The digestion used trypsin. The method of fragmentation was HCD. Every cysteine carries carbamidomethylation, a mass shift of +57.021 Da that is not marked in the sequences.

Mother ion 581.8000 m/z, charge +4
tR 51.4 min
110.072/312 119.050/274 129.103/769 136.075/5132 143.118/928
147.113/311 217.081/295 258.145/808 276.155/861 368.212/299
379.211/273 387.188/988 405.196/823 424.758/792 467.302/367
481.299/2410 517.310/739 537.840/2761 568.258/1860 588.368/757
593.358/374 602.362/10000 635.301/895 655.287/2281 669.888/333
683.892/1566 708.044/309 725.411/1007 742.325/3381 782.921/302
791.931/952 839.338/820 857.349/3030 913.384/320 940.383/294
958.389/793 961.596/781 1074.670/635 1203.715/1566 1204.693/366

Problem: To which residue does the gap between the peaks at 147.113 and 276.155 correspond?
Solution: The two peaks differ by 129.042; this matches glutamate (E), residue mass 129.043.

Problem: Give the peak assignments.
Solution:
602.362,b11²⁺
136.075,Y immonium
742.325,y6
857.349,y7
537.840,b10²⁺
481.299,b9²⁺
655.287,y5
568.258,y4
683.892,b12²⁺
1203.715,b11
725.411,b13-H2O²⁺
387.188,y3-H2O
791.931,b14²⁺
143.118,a2
276.155,y2
405.196,y3
839.338,y7-H2O
258.145,y2-H2O
958.389,y8
424.758,b8²⁺
961.596,b9
129.103,y1-H2O
1074.670,b10
593.358,b11-H2O²⁺
110.072,H immonium
147.113,y1
782.921,b14-H2O²⁺
368.212,b7²⁺
217.081,internal-TD
940.383,y8-H2O
379.211,b4

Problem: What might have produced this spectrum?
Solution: GLAHSIRLLLEYTDSSYEEK
Confidence: 0.99
Could also be: nothing close

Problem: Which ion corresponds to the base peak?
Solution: Ion b11²⁺ is the peak at m/z 602.362: the first 11 residues (GLAHSIRLLLE), charge 2+.

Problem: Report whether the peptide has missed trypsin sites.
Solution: 1 left uncut: after R7.

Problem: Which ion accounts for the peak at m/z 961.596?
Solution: m/z 961.596 represents b9, namely the first 9 residues (GLAHSIRLL), charge 1+.

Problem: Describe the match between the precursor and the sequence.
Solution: The deviation from the calculated m/z of 581.7997 is +0.6 ppm.